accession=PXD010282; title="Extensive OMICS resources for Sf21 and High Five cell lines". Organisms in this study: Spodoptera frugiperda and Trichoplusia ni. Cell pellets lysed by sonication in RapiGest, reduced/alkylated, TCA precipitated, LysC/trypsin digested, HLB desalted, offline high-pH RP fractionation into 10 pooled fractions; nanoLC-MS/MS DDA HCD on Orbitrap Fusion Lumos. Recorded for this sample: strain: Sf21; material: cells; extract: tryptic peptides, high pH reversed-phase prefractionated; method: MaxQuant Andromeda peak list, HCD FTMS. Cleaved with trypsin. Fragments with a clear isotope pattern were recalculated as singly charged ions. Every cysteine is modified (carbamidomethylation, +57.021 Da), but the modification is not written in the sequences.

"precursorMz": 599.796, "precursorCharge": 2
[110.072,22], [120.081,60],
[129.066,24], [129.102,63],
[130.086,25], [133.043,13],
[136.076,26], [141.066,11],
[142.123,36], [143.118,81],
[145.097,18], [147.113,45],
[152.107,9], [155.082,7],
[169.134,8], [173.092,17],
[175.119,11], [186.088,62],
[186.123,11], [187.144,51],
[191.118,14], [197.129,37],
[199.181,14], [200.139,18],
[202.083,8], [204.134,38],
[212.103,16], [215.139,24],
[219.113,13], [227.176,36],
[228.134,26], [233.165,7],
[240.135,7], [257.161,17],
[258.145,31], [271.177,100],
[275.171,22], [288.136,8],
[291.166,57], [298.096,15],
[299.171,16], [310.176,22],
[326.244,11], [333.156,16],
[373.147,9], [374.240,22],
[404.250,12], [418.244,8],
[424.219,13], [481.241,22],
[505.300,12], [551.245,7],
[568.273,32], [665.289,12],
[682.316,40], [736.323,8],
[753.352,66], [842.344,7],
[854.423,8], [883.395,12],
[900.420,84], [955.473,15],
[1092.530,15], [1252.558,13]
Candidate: AGGIFANSGNYK
ID confidence: 0.99
Lower-ranked matches: none close
Chemical formula: C53H79N15O17
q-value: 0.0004
Specificity: one end was not made by the enzyme
Residues whose order the peaks leave open: A1-G2
Marked peaks:
[110.072,22] ?, [120.081,60] Imm-F,
[129.066,24] b2, [129.102,63] y1-18,
[130.086,25] y1-17, [133.043,13] ?,
[136.076,26] Imm-Y, [141.066,11] ?,
[142.123,36] ?, [143.118,81] ?,
[145.097,18] ?, [147.113,45] y1,
[152.107,9] ?, [155.082,7] ?,
[169.134,8] ?, [173.092,17] ?,
[175.119,11] ?, [186.088,62] b3,
[186.123,11] ?, [187.144,51] ?,
[191.118,14] ?, [197.129,37] ?,
[199.181,14] ?, [200.139,18] ?,
[202.083,8] ?, [204.134,38] ?,
[212.103,16] ?, [215.139,24] ?,
[219.113,13] ?, [227.176,36] ?,
[228.134,26] internal-GGI, [233.165,7] ?,
[240.135,7] ?, [257.161,17] ?,
[258.145,31] ?, [271.177,100] a4,
[275.171,22] ?, [288.136,8] ?,
[291.166,57] ?, [298.096,15] ?,
[299.171,16] b4, [310.176,22] y2,
[326.244,11] ?, [333.156,16] internal-FAN,
[373.147,9] internal-NSGN, [374.240,22] ?,
[404.250,12] ?, [418.244,8] ?,
[424.219,13] y3, [481.241,22] y4,
[505.300,12] ?, [551.245,7] y5-17,
[568.273,32] y5, [665.289,12] y6-17,
[682.316,40] y6, [736.323,8] y7-17,
[753.352,66] y7, [842.344,7] ?,
[854.423,8] ?, [883.395,12] y8-17,
[900.420,84] y8, [955.473,15] ?,
[1092.530,15] ?, [1252.558,13] ?